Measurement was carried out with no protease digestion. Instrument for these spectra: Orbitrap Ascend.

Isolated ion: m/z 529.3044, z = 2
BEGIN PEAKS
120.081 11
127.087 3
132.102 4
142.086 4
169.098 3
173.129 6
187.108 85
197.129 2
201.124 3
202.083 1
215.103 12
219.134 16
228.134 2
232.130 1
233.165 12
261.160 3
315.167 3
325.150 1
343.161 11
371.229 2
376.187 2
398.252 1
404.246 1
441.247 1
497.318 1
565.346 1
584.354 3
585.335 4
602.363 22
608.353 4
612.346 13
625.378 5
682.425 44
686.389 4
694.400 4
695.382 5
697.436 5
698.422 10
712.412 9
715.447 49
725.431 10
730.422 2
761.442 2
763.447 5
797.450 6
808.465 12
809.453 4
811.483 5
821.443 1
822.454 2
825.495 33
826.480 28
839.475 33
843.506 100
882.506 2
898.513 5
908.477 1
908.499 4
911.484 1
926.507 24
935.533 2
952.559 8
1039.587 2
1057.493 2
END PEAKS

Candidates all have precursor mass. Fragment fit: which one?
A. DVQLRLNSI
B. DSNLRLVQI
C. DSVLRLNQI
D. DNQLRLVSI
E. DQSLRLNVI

A, DVQLRLNSI. Matched b and y fragment ions: 11 for A, 2 for B, 2 for C, 4 for D and 2 for E.

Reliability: almost certain, 99%
Fragment ions:
132.102 y1
219.134 y2
602.363 y5
715.447 y6
843.506 y7
215.103 b2
343.161 b3
612.346 b5
725.431 b6
839.475 b7
926.507 b8
201.124 y2-18
584.354 y5-18
585.335 y5-17
697.436 y6-18
698.422 y6-17
825.495 y7-18
826.480 y7-17
325.150 b3-18
822.454 b7-17
908.499 b8-18
187.108 a2
315.167 a3
811.483 a7
898.513 a8
202.083 NS internal
228.134 VQ internal
398.252 QLR internal
497.318 VQLR internal